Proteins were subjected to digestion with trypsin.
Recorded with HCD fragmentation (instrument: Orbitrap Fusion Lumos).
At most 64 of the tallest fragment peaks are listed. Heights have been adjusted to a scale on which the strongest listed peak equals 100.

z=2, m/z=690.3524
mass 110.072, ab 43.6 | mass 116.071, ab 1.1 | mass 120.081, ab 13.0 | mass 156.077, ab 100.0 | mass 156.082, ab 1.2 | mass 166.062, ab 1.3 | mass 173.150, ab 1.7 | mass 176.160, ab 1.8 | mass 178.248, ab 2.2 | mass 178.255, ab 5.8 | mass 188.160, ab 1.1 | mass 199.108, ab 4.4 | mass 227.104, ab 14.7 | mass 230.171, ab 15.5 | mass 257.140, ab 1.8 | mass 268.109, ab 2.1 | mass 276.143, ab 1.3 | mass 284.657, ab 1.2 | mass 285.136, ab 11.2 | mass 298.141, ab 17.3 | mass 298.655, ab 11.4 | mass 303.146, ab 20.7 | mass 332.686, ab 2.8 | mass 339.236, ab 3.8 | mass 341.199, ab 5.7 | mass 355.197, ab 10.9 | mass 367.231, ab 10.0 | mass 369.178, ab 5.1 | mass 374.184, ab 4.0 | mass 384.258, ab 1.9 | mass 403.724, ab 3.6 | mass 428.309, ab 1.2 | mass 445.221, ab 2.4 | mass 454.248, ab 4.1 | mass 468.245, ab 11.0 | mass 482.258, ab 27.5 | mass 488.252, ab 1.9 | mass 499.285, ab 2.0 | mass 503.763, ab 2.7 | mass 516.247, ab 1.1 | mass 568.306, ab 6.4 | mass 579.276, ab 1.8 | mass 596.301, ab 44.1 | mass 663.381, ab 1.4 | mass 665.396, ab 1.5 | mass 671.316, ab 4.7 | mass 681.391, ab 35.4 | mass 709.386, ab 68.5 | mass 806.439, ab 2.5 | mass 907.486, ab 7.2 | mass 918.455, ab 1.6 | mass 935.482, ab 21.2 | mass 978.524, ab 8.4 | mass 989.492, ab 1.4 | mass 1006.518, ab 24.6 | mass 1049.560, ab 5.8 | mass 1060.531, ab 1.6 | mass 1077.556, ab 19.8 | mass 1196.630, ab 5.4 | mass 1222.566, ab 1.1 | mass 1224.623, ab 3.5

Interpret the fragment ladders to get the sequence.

In neutral form, the 2+ precursor at m/z 690.3524 has a mass of 1378.690 Da.

Reading from the C-terminal end, the y series starts at water plus a proton (19.018):
y1 156.077: +137.059 = H
y2 303.146: +147.069 = F
y3 374.184: +71.038 = A
y4 445.221: +71.037 = A
y6 671.316: +226.095 = possibly E + P
How far from the last y ion to MH+? 708.38 = a gap, left open

Series: b; read from: N-terminus; start: a proton (1.007):
b1 367.231: +366.224 = H with the terminal +229.16
b2 482.258: +115.027 = D
b3 596.301: +114.043 = N
b4 709.386: +113.085 = L/I
b5 806.439: +97.053 = P
b6 935.482: +129.043 = E
b7 1006.518: +71.036 = A
b8 1077.556: +71.038 = A
b9 1224.623: +147.067 = F
From the last b ion up to MH+ less water: 137.06 = H

Sequence matched: [+229.1629]-HDNLPEAAFH (theoretical mass 1378.683 Da). Telling L from I takes more than these masses.

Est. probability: 99%
Peak assignments: {"110.07": "imm H", "120.08": "imm F", "156.08": "y1", "199.11": "internal PE-CO", "227.10": "internal PE", "230.17": "intact tag", "285.14": "y2-H2O", "298.14": "internal PEA", "303.15": "y2", "339.24": "a1", "367.23": "b1", "369.18": "internal PEAA", "374.18": "y3", "403.72": "b5++", "445.22": "y4", "468.25": "b6++", "482.26": "b2", "503.76": "b7++", "516.25": "internal PEAAF", "568.31": "a3", "579.28": "b3-NH3", "596.30": "b3", "671.32": "y6", "681.39": "a4", "709.39": "b4", "806.44": "b5", "907.49": "a6", "918.46": "b6-NH3", "935.48": "b6", "978.52": "a7", "989.49": "b7-NH3", "1006.52": "b7", "1049.56": "a8", "1060.53": "b8-NH3", "1077.56": "b8", "1196.63": "a9", "1224.62": "b9"}